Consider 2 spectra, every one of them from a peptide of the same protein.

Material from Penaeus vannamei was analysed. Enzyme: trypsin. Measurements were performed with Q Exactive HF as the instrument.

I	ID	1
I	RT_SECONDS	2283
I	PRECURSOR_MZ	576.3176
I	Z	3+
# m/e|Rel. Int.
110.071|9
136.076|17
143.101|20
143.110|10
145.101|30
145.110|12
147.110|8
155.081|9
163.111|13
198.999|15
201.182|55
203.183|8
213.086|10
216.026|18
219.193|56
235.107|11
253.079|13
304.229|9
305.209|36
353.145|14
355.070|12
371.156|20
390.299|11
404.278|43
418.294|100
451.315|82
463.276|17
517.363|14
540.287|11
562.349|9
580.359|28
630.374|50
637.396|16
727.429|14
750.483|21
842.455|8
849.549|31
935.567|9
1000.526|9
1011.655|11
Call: [iTRAQ8plex]-LPDPGTDFEK[iTRAQ8plex], 99%
Fragment annotation: cleaved tag = 305.209 | int(DPGT) = 371.156 | a1 = 390.299 | b1 = 418.294 | y1 = 451.315 | y7-18(2+) = 540.287 | y2-18 = 562.349 | y2 = 580.359 | b3 = 630.374 | b4 = 727.429 | y4 = 842.455 | b7 = 1000.526

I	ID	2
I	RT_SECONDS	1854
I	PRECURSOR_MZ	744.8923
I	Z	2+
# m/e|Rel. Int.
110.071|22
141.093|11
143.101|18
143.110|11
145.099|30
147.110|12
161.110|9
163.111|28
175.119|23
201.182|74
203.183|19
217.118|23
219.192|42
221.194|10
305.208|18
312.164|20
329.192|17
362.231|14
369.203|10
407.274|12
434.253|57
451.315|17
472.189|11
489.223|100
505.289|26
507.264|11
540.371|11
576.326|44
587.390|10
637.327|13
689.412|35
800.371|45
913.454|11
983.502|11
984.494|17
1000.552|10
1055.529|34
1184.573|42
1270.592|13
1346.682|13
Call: [iTRAQ8plex]-EAALPVDC[Carbamidomethyl]PGR, 99%
Fragment annotation: y1 = 175.119 | y3-17 = 312.164 | y3 = 329.192 | b1 = 434.253 | y4 = 489.223 | b2 = 505.289 | b3 = 576.326 | b4 = 689.412 | y7 = 800.371 | y8 = 913.454 | y9 = 984.494 | b7 = 1000.552 | y10 = 1055.529

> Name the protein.
Uncharacterized protein (C7M84_025519, A0A3R7QX24).

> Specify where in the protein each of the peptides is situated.
EAALPVDCPGR (172-182), LPDPGTDFEK (296-305).

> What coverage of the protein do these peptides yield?
21 out of 381 residues (6%).